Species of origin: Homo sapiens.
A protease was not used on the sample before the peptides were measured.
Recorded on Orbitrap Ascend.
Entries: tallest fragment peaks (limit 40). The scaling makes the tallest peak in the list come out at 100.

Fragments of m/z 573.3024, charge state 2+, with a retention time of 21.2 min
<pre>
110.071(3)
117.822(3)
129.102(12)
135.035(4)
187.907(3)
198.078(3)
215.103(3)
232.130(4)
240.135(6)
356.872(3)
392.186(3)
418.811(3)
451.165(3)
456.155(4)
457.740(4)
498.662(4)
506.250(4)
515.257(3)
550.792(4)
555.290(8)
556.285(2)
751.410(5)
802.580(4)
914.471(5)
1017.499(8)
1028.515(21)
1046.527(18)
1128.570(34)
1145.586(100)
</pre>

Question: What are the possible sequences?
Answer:
* KEKVHEYNV, near certain, 98%

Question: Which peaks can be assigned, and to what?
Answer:
1145.586,p
1028.515,b8
1017.499,y8
240.135,b2-H2O
914.471,b7
751.410,b6
232.130,y2
506.250,b8-NH3²⁺
457.740,b7²⁺
110.071,imm. H
215.103,y2-NH3

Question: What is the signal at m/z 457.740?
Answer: The annotation at m/z 457.740 is b7²⁺, which stands for the first 7 residues (KEKVHEY), charge 2+.

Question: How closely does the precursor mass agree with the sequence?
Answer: The deviation from the calculated m/z of 573.3011 is +2.2 ppm.

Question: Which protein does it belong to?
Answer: Alpha-2-macroglobulin receptor-associated protein (LRPAP1, P30533), residues 180 to 188.